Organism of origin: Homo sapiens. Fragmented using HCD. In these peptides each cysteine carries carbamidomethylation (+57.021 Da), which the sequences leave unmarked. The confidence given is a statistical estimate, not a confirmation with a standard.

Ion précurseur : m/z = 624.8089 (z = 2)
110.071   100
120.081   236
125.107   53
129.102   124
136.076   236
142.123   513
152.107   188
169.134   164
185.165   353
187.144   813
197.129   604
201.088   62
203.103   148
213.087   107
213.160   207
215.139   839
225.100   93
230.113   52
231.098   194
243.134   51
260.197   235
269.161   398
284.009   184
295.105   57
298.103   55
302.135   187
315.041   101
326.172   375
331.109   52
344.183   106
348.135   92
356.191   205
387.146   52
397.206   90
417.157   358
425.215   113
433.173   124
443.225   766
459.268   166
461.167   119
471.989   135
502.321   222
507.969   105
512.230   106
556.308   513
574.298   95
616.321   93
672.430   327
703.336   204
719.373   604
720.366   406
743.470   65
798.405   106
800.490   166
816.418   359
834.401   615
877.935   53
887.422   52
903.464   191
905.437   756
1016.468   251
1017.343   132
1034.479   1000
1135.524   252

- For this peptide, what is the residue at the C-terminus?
  Leucine or isoleucine [L/I].

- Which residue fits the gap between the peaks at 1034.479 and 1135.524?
  gap=101.045; residue=threonine (T); residue mass=101.048

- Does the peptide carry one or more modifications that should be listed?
  None to report.

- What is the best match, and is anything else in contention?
  LTEADYLSSHL - 0.99

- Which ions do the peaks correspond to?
  269.161 [y2]; 356.191 [y3]; 443.225 [y4]; 556.308 [y5]; 719.373 [y6]; 834.401 [y7]; 905.437 [y8]; 1034.479 [y9]; 1135.524 [y10]; 215.139 [b2]; 344.183 [b3]; 425.215 [y4-H2O]; 887.422 [y8-H2O]; 1016.468 [y9-H2O]; 197.129 [b2-H2O]; 326.172 [b3-H2O]; 397.206 [b4-H2O]; 512.230 [b5-H2O]; 187.144 [a2]; 201.088 [internal-EA]; 203.103 [internal-TE-CO]; 213.087 [internal-TE-H2O]; 225.100 [internal-SH]; 231.098 [internal-TE]; 302.135 [internal-TEA]; 110.071 [H immonium]; 136.076 [Y immonium]